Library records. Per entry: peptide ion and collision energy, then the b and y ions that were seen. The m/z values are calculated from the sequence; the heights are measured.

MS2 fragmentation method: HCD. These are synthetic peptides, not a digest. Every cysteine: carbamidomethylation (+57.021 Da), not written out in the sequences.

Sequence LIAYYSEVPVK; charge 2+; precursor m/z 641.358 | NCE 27
BEGIN PEAKS
[147.11,64] "y1"
[227.18,994] "b2"
[246.18,17] "y2"
[298.21,454] "b3"
[343.23,680] "y3"
[411.22,29] "y7++"
[442.30,140] "y4"
[461.28,54] "b4"
[492.76,24] "y8++"
[528.27,10] "y9++"
[571.34,46] "y5"
[584.82,13] "y10++"
[658.38,276] "y6"
[711.37,4] "b6"
[821.44,440] "y7"
[840.41,6] "b7"
[939.48,8] "b8"
[984.50,340] "y8"
[1055.54,999] "y9"
[1168.62,40] "y10"
END PEAKS

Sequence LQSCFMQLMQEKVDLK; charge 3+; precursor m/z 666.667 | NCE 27
BEGIN PEAKS
[147.11,295] "y1"
[242.15,337] "b2"
[260.20,323] "y2"
[329.18,68] "b3"
[375.22,48] "y3"
[489.21,95] "b4"
[616.34,72] "y10++"
[681.86,99] "y11++"
[731.43,189] "y6"
[755.39,111] "y12++"
[767.32,50] "b6"
[835.41,141] "y13++"
[859.49,70] "y7"
[878.93,999] "y14++"
[942.95,61] "y15++"
[990.53,115] "y8"
[1103.61,63] "y9"
END PEAKS

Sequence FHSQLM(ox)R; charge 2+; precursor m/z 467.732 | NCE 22
BEGIN PEAKS
[175.12,22] "y1"
[285.13,720] "b2"
[322.15,13] "y2"
[372.17,67] "b3"
[394.20,488] "y6++"
[435.24,21] "y3"
[563.30,100] "y4"
[650.33,999] "y5"
END PEAKS

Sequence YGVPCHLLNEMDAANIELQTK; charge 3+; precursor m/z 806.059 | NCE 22
BEGIN PEAKS
[147.11,130] "y1"
[221.09,507] "b2"
[248.16,331] "y2"
[320.16,540] "b3"
[366.22,30] "y6++"
[376.22,252] "y3"
[414.20,12] "b7++"
[417.21,12] "b4"
[423.24,108] "y7++"
[458.76,87] "y8++"
[470.74,44] "b8++"
[489.30,398] "y4"
[494.28,90] "y9++"
[527.76,89] "b9++"
[551.79,55] "y10++"
[577.24,39] "b5"
[592.28,715] "b10++"
[617.31,87] "y11++"
[618.35,926] "y5"
[657.80,319] "b11++"
[681.83,33] "y12++"
[714.30,30] "b6"
[715.32,889] "b12++"
[731.43,500] "y6"
[738.85,64] "y13++"
[750.83,786] "b13++"
[786.35,503] "b14++"
[795.40,85] "y14++"
[827.39,52] "b7"
[843.37,457] "b15++"
[845.47,999] "y7"
[899.92,291] "b16++"
[916.51,636] "y8"
[920.47,29] "y16++"
[940.47,168] "b8"
[964.44,130] "b17++"
[987.55,351] "y9"
[1020.98,56] "b18++"
[1049.01,701] "y18++"
[1054.51,61] "b9"
[1085.01,47] "b19++"
[1098.54,34] "y19++"
[1102.57,524] "y10"
[1127.05,49] "y20++"
[1135.53,48] "b20++"
[1183.56,138] "b10"
[1233.61,136] "y11"
[1314.60,65] "b11"
[1362.66,29] "y12"
[1429.62,53] "b12"
[1476.70,22] "y13"
[1500.66,33] "b13"
[1571.70,33] "b14"
END PEAKS

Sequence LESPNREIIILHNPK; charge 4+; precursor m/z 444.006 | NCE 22
BEGIN PEAKS
[147.11,19] "y1"
[243.13,243] "b2"
[248.14,19] "y4++"
[304.68,18] "y5++"
[330.17,20] "b3"
[358.21,19] "y3"
[361.22,28] "y6++"
[417.76,31] "y7++"
[470.25,30] "b8++"
[481.95,145] "y12+++"
[495.27,141] "y4"
[510.96,999] "y13+++"
[526.79,67] "b9++"
[553.98,465] "y14+++"
[608.35,151] "y5"
[697.36,72] "b6"
[721.44,112] "y6"
[722.43,83] "y12++"
[939.49,19] "b8"
END PEAKS

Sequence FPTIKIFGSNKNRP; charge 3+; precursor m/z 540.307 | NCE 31
BEGIN PEAKS
[116.07,187] "y1"
[245.13,169] "b2"
[294.18,37] "b5++"
[346.18,36] "b3"
[358.20,106] "y6++"
[386.21,202] "y3"
[386.71,46] "y7++"
[459.26,134] "b4"
[460.24,102] "y8++"
[514.31,81] "y4"
[516.78,230] "y9++"
[580.83,458] "y10++"
[628.35,124] "y5"
[637.37,445] "y11++"
[687.90,999] "y12++"
[700.44,45] "b6"
[715.38,118] "y6"
[736.42,540] "y13++"
[772.41,253] "y7"
[919.47,350] "y8"
[1032.56,229] "y9"
[1160.65,42] "y10"
END PEAKS